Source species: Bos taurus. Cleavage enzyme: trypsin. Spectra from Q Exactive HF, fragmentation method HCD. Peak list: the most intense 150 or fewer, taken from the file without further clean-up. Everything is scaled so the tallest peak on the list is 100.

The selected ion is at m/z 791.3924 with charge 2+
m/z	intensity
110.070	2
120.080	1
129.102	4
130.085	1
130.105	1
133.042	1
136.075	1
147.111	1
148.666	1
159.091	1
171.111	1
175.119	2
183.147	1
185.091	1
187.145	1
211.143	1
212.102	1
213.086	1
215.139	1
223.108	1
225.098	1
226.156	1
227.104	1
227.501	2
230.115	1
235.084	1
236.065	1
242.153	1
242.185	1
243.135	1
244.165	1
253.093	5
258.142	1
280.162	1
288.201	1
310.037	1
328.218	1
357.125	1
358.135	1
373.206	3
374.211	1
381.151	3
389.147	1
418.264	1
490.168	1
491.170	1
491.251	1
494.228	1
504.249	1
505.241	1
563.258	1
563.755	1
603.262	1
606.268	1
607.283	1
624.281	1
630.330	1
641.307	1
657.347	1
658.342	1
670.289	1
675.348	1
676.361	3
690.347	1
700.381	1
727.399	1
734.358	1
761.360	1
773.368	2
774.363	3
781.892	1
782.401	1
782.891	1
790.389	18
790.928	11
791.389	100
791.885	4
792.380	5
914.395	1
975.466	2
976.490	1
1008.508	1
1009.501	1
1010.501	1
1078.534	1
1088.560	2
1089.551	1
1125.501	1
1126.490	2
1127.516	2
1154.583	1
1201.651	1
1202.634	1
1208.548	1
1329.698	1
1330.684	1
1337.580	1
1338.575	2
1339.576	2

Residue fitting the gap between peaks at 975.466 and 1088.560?
The peaks are 113.094 apart, matching leucine or isoleucine (L/I) with residue mass 113.084.

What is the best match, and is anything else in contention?
DHQIITIQEMPEK
Conf.: 90%

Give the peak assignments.
y1 = 147.111, y3 = 373.206, y4 = 504.249, y6 = 761.360, y8 = 975.466, y9 = 1088.560, y10 = 1201.651, y11 = 1329.698, b2 = 253.093, b3 = 381.151, b4 = 494.228, b9 = 1078.534, y1-18 = 129.102, y1-17 = 130.085, y2-18 = 258.142, b2-18 = 235.084, b6-18 = 690.347, a2 = 225.098, parent-17^2 = 782.891, int QEM = 389.147, Imm-H = 110.070, y1-18 13C = 130.105, y3 13C = 374.211

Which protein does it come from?
DNA replication licensing factor MCM3 (MCM3, A4FUD9), residues 195 to 207.